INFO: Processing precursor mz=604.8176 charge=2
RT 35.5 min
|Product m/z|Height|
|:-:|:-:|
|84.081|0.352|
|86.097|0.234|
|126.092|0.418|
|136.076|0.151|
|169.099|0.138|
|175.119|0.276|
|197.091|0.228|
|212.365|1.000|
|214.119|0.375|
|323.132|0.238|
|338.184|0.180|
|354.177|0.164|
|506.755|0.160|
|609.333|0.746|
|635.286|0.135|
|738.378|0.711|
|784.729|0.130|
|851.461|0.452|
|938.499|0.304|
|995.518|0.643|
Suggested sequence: VNGSLETK(+42.01)YR 0.99
Modified residues: acetylation on K8
Molecular formula: C52H85N15O18
Share of listed intensity explained: 67%
Cleavages seen: 7 of 9
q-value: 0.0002
Source protein: Non-selective voltage-gated ion channel VDAC1 (Vdac1, Q60932)
Protein's organism: Mus musculus
Observed mass: 1207.621 Da
Matched peaks: 175.119 = y1 | 338.184 = y2 | 609.333 = y4 | 738.378 = y5 | 851.461 = y6 | 938.499 = y7 | 995.518 = y8 | 214.119 = b2 | 197.091 = b2-NH3 | 86.097 = Imm-L/I | 126.092 = Imm-K(ac)-NH3 | 136.076 = Imm-Y

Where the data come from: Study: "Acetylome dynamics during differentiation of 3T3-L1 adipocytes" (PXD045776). Sample: Mus musculus. Recorded for this sample: strain: 3T3-L1; material: differentiating adipocyte cells; extract: acetyl-lysine peptide immunoaffinity enrichment. The protease here was trypsin. MS/MS acquired on Q Exactive HF.